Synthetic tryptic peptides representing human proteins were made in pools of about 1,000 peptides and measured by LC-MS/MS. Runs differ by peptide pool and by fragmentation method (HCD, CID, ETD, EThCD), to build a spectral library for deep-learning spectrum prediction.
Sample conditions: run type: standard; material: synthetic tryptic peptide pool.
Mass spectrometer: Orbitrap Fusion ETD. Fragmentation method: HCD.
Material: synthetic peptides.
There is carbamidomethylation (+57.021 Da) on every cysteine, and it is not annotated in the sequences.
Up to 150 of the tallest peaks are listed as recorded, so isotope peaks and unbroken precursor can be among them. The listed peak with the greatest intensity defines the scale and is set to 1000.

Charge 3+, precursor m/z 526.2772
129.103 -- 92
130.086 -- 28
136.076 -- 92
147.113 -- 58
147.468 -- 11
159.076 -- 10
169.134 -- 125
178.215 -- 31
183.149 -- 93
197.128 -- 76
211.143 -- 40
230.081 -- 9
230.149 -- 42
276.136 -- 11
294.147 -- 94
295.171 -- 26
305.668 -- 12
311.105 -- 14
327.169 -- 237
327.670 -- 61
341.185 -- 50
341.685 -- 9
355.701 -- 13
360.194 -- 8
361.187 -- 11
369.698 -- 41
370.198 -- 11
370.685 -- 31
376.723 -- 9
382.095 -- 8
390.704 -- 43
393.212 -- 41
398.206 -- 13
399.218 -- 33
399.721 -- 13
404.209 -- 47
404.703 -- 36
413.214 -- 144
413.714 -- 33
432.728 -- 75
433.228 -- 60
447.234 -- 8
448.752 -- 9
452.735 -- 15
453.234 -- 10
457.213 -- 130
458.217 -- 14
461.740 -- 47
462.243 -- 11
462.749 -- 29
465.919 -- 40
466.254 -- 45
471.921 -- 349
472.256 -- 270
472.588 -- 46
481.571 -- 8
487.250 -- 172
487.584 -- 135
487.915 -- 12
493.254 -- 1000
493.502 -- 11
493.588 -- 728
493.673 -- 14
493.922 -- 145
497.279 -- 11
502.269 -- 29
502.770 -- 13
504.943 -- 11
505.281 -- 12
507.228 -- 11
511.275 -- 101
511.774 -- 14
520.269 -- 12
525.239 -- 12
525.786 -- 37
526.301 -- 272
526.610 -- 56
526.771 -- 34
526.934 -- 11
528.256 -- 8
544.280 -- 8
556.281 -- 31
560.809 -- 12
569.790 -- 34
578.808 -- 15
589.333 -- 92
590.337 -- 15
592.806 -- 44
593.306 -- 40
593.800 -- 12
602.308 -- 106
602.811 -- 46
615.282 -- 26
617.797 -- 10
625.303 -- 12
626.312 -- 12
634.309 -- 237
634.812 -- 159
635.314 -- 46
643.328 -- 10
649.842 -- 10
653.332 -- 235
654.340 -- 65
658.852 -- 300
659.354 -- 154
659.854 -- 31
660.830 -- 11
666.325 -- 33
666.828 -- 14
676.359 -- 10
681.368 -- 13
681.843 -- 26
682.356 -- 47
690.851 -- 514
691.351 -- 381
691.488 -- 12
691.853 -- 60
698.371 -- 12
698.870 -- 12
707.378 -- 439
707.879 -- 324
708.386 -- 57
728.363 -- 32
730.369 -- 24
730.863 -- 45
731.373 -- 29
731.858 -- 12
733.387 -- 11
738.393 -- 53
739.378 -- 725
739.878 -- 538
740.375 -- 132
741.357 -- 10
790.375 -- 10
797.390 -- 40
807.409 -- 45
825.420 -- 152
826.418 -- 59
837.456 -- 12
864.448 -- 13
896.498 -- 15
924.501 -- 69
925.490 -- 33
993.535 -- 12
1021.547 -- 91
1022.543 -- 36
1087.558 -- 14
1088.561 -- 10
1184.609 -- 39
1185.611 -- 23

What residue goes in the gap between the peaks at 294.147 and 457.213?
The observed gap, 163.066, agrees with the residue mass of tyrosine (Y), 163.063.

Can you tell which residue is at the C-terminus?
That is lysine (K).

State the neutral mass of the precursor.
1575.810 Da [(m/z − 1.00728) × 3].

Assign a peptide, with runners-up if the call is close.
1. VPLERNAGSPVYM(ox)K | 0.99

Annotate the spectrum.
y1-H2O = 129.103, y1-NH3 = 130.086, Imm-Y = 136.076, y1 = 147.113, a2 = 169.134, int. PL-CO = 183.149, b2 = 197.128, int. PL = 211.143, y2-CH4SO = 230.149, y2-H2O = 276.136, y2 = 294.147, y5-CH4SO++ = 295.171, int. YM(ox) = 311.105, y5++ = 327.169, y5++ isotope = 327.670, int. GSPV = 341.185, int. PVY = 360.194, y6++ = 370.685, y3-CH4SO = 393.212, y3 = 457.213, y3 isotope = 458.217, b9++ = 462.749, y13+++ = 493.254, y13+++ isotope = 493.588, y13+++ 2nd isotope = 493.922, b10-H2O++ = 502.269, b10-H2O++ isotope = 502.770, parent-CH4SO+++ = 504.943, parent-CH4SO+++ isotope = 505.281, int. PVYM(ox) = 507.228, b10++ = 511.275, b10++ isotope = 511.774, parent-H2O+++ = 520.269, y4 = 556.281, b11++ = 560.809, y10++ = 569.790, y5-CH4SO = 589.333, y5-CH4SO isotope = 590.337, y11-CH4SO++ = 602.308, y11-CH4SO++ isotope = 602.811, y11-H2O++ = 625.303, y11++ = 634.309, y11++ isotope = 634.812, y11++ 2nd isotope = 635.314, y5 = 653.332, y5 isotope = 654.340, y12-CH4SO++ = 658.852, y12-CH4SO++ isotope = 659.354, y12-CH4SO++ 2nd isotope = 659.854, y6-CH4SO = 676.359, int. PLERNA = 681.368, y12-H2O++ = 681.843, y12++ = 690.851, y12++ isotope = 691.351, y12++ 2nd isotope = 691.853, y13-CH4SO++ = 707.378, y13-CH4SO++ isotope = 707.879, y13-CH4SO++ 2nd isotope = 708.386, y13-H2O++ = 730.369, y13-NH3++ = 730.863, y13-NH3++ isotope = 731.373, y7-CH4SO = 733.387, y13++ = 739.378, y13++ isotope = 739.878, y13++ 2nd isotope = 740.375, y7 = 797.390, b8 = 837.456, a9 = 896.498, b9 = 924.501, b9 isotope = 925.490, a10 = 993.535, b10 = 1021.547, b10 isotope = 1022.543